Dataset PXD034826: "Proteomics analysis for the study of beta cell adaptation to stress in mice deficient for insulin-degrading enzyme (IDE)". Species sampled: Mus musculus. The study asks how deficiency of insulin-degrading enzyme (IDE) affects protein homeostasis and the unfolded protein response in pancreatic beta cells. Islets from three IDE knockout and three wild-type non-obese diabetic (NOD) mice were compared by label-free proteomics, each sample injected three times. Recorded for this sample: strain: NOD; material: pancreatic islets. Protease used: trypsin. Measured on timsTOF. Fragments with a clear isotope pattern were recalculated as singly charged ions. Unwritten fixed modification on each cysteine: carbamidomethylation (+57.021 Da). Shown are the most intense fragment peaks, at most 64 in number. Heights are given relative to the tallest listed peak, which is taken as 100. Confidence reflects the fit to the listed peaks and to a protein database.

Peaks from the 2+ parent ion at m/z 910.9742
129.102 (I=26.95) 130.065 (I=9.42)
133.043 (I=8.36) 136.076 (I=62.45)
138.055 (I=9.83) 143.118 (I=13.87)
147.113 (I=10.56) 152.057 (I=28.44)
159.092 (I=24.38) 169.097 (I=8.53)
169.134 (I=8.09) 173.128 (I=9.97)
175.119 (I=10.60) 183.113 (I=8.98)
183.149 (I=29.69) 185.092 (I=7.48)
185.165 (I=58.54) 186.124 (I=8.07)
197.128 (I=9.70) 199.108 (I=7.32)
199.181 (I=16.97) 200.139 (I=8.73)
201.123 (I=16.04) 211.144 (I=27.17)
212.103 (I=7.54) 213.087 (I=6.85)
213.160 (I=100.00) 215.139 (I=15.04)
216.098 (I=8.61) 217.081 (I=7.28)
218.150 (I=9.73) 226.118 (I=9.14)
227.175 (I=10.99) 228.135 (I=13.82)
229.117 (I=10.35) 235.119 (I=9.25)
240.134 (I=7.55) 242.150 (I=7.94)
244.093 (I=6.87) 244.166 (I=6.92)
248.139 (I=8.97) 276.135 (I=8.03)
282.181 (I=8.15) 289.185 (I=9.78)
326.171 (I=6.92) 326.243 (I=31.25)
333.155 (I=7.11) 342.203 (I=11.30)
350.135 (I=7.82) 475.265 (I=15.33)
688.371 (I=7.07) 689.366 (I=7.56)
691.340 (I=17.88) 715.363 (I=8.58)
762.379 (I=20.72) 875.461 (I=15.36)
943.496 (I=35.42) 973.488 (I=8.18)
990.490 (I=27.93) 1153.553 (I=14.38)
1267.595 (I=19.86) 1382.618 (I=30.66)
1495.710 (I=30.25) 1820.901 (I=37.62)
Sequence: LVILDNYDLASEWAAK (confident, 99%)
Error: -1.0 ppm | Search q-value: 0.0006 | Organism: Mus musculus
Annotated peaks: 129.102: y1-H2O | 136.076: immonium Y | 147.113: y1 | 159.092: immonium W | 185.165: a2 | 199.181: internal-IL-CO | 200.139: y2-H2O | 201.123: y2-NH3 | 213.160: b2 | 217.081: internal-SE | 218.150: y2 | 227.175: internal-IL | 229.117: internal-LD | 289.185: y3 | 326.243: b3 | 342.203: internal-ILD | 475.265: y4 | 691.340: y6 | 762.379: y7 | 875.461: y8 | 990.490: y9 | 1153.553: y10 | 1267.595: y11 | 1382.618: y12 | 1495.710: y13